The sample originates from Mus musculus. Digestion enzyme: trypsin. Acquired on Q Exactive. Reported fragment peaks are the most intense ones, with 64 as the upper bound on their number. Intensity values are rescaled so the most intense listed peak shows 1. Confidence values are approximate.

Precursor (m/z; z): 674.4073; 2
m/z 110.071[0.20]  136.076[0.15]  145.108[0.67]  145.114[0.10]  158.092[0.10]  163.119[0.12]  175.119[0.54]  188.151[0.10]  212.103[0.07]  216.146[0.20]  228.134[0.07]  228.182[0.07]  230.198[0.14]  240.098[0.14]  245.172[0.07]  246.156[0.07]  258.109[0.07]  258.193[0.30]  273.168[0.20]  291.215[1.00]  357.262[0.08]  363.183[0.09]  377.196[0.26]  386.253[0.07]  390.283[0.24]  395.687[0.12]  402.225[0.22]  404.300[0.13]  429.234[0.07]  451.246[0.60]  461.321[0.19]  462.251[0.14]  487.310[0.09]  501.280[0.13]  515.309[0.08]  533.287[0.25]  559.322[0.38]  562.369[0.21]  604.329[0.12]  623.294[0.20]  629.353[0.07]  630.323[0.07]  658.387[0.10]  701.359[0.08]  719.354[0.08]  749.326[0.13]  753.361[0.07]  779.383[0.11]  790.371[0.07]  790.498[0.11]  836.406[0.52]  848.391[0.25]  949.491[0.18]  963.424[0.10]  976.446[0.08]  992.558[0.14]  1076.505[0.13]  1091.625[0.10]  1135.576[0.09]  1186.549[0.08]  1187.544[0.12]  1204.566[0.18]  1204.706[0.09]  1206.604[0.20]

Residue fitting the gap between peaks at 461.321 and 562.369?
The observed gap, 101.048, agrees with the residue mass of threonine (T), 101.048.

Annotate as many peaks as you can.
291.215 y1+ +K[+144.1021]; 390.283 y2+ +V; 461.321 y3+ +A; 562.369 y4+ +T; 258.193 b1+ +[+144.1021]-L; 357.262 b2+ +V; 559.322 b4+ +SD; 658.387 b5+ +V; 230.198 a1+; 145.108 tag ion

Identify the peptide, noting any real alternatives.
[+144.1021]-LVSDVQTAVK[+144.1021] (very strong)

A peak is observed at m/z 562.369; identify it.
What appears at m/z 562.369 is y4+, namely the last 4 residues (TAVK), charge 1+.

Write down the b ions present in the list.
b1, b2, b4 and b5.